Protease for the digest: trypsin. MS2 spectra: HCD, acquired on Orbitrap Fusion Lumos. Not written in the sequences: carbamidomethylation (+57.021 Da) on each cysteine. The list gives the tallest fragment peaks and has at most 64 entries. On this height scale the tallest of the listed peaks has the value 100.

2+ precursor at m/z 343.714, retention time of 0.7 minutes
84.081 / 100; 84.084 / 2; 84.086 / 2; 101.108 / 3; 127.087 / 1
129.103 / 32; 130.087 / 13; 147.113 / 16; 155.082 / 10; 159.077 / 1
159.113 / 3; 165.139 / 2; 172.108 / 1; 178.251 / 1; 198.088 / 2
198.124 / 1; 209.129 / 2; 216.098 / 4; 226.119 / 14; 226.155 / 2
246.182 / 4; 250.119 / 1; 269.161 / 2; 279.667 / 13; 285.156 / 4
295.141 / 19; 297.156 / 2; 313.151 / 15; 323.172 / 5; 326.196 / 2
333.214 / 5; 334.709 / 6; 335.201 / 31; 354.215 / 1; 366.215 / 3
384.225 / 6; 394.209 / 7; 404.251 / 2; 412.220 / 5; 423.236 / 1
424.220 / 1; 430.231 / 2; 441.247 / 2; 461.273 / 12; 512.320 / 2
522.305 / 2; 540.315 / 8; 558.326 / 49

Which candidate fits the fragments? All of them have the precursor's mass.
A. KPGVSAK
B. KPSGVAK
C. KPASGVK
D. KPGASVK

D
Match counts for b and y ions: 7 for A, 6 for B, 9 for C and 11 for D.

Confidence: very strong, 99%
Peak assignments: 84.081 immonium K-NH3 | 558.326 y6 | 129.103 y1-H2O | 335.201 prec-NH3^2+ | 147.113 y1 | 313.151 internal PGAS | 226.119 internal PGA | 279.667 y6^2+ | 130.087 y1-NH3 | 461.273 y5 | 155.082 internal PG | 540.315 b6 | 334.709 prec-H2O^2+ | 333.214 y3 | 412.220 internal PGASV | 246.182 y2 | 216.098 internal GAS | 101.108 a1 | 226.155 b2 | 404.251 y4 | 441.247 b5 | 512.320 a6 | 198.088 internal GAS-H2O | 209.129 b2-NH3 | 522.305 b6-H2O | 354.215 b4 | 424.220 b5-NH3 | 423.236 b5-H2O | 127.087 internal PG-CO | 159.077 internal AS